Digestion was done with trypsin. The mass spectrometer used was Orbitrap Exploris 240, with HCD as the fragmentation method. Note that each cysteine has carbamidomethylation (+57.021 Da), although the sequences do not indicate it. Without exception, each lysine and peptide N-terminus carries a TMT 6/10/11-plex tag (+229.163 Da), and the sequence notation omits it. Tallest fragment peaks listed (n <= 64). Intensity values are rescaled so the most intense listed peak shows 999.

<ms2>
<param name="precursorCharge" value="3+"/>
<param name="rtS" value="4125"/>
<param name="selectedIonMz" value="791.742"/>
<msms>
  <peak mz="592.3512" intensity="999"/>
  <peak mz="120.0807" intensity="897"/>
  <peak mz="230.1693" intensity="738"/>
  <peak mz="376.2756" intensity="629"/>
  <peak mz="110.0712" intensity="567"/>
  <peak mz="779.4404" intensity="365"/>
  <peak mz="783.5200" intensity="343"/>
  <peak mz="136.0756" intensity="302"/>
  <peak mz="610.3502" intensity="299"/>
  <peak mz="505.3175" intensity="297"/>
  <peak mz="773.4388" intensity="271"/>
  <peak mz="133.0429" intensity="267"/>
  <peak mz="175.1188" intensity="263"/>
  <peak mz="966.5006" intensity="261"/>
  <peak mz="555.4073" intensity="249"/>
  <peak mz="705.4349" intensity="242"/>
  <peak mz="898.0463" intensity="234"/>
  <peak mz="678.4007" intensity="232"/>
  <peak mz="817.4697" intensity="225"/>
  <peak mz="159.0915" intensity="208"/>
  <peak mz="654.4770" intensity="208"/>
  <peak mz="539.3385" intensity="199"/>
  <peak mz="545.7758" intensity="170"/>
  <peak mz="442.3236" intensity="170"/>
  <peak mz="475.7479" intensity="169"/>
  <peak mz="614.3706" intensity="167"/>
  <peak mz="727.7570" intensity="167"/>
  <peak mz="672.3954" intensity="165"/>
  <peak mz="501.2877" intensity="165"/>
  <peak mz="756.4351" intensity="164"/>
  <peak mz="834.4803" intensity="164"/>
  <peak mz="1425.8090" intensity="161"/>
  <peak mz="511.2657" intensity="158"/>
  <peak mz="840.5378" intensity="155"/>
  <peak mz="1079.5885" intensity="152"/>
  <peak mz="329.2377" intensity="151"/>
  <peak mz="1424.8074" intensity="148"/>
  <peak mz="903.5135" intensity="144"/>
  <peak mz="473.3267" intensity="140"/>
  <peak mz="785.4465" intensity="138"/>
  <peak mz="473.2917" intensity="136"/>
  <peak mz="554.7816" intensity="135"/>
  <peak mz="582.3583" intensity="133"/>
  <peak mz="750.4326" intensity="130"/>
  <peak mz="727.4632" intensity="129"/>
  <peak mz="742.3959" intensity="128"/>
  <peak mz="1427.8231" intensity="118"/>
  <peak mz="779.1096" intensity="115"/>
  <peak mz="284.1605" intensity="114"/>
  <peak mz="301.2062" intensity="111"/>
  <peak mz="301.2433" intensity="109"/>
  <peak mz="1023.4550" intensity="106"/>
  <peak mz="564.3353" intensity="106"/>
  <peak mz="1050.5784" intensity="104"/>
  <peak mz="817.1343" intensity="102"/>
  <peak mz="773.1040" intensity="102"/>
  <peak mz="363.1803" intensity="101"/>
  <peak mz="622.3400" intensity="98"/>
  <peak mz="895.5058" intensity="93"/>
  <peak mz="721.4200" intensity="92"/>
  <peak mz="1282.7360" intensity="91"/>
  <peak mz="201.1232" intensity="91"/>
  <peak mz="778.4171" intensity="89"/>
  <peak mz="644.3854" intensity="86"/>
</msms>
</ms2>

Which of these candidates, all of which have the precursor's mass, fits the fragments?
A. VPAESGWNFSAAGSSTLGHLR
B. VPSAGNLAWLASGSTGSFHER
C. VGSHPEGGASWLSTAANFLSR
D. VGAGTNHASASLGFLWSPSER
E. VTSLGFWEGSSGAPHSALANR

C

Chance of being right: 99%
Labelled peaks:
mz,ion
110.0712,H immonium
120.0807,F immonium
159.0915,W immonium
175.1188,y(1)+
230.1693,tag ion
301.2433,a(1)+
329.2377,b(1)+
473.2917,b(3)+
475.7479,b(8)++
511.2657,b(9)++
545.7758,b(10)-H2O++
554.7816,b(10)++
582.3583,a(4)+
610.3502,b(4)+
778.4171,y(7)+
966.5006,y(9)+
1079.5885,y(10)+
Likely co-fragmented peptide: VLIVEPEGIKQEHTFSSLFCASDAEISEK/5 at m/z 791.03, with y(1)+ 376.2756, b(2)+ 442.3236, y(2)+ 505.3175, b(3)+ 555.4073, y(3)+ 592.3512, b(4)+ 654.4770, y(4)+ 705.4349, b(5)+ 783.5200, y(5)+ 834.4803